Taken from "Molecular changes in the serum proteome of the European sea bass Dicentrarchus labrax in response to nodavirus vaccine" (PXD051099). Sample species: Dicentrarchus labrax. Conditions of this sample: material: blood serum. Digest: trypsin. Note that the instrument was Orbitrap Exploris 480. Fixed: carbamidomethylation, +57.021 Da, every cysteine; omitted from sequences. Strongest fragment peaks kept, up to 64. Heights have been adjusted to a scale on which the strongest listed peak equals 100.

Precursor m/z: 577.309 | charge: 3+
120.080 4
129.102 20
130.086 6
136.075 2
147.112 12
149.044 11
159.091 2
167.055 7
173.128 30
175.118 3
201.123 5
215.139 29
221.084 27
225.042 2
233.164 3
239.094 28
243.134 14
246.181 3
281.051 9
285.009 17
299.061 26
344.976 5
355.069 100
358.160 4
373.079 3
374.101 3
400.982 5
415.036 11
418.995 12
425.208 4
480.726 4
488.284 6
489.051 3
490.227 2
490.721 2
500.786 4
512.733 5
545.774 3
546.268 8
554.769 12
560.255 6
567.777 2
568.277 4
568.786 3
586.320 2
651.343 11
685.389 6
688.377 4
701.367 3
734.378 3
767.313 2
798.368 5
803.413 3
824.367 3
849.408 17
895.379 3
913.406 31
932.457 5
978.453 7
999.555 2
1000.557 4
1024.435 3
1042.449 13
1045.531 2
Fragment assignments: y1 +K = 147.112 | y6 = 688.377 | y7 +D = 803.413 | y8 +E = 932.457 | y9 +I = 1045.531 | b6 = 586.320 | b7 +V = 685.389 | b12++ = 651.343 | y1-H2O = 129.102 | y1-NH3 = 130.086 | y2-NH3 = 201.123
Candidate: KIEGTGVIEDMKNPAK [probable]
Monoisotopic mass: 1728.9080 Da
Bonds covered: 7 of 15
Protein: Apolipoprotein D (apoda.1, A0A8C4IFR5)
Taxon: Dicentrarchus labrax
Residues whose order the peaks leave open: K1-G6, M11-K12, N13-A15